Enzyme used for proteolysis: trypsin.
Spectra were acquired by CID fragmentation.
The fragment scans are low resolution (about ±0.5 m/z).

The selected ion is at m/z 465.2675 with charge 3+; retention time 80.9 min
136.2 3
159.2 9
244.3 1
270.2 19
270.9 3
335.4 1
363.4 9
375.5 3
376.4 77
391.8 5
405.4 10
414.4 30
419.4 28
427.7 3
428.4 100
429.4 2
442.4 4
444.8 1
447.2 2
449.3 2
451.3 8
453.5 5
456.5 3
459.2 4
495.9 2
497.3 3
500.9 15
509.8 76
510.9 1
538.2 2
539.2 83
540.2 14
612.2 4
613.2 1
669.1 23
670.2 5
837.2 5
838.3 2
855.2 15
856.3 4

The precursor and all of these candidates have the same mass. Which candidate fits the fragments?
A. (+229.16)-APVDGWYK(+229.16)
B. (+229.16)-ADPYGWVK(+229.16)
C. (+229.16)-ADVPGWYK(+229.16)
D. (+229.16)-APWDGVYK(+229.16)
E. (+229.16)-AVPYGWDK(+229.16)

(+229.16)-APVDGWYK(+229.16), choice A.

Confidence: 0.99
Ion assignments:
m/z 159.2: imm(W)
m/z 270.2: y2++
m/z 363.4: y3++
m/z 376.4: y1+
m/z 391.8: y4++
m/z 419.4: b6-H2O++
m/z 428.4: b6++
m/z 449.3: y5++
m/z 459.2: parent-H2O+++
m/z 497.3: b3+
m/z 500.9: b7-H2O++
m/z 509.8: b7++
m/z 539.2: y2+
m/z 540.2: y2+ 13C
m/z 612.2: b4+
m/z 613.2: b4+ 13C
m/z 669.1: b5+
m/z 670.2: b5+ 13C
m/z 837.2: b6-H2O+
m/z 838.3: b6-H2O+ 13C
m/z 855.2: b6+
m/z 856.3: b6+ 13C